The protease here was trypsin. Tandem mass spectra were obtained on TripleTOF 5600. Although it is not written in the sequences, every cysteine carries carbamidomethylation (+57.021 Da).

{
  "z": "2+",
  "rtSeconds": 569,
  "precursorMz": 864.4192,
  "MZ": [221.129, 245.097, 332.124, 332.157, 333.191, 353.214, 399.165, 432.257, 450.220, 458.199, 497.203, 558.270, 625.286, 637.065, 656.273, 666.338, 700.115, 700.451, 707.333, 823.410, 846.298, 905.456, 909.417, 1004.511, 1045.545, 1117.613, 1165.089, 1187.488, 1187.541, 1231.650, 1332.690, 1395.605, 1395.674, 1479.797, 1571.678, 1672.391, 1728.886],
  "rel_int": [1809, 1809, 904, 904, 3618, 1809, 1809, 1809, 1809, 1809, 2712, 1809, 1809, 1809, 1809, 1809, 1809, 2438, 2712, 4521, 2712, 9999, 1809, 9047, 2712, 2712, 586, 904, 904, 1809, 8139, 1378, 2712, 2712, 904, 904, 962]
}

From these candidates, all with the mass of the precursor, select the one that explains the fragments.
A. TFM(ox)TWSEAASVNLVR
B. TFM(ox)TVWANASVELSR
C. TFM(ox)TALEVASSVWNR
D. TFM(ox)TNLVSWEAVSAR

D: TFM(ox)TNLVSWEAVSAR. In terms of matched b and y ions, the counts are 4 for A, 3 for B, 3 for C and 10 for D.

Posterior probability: 0.90
Ion assignments:
m/z 221.129: a2
m/z 333.191: y3
m/z 432.257: y4
m/z 497.203: b4
m/z 823.410: b7
m/z 905.456: y8
m/z 1004.511: y9
m/z 1117.613: y10
m/z 1231.650: y11
m/z 1332.690: y12
m/z 1395.674: b12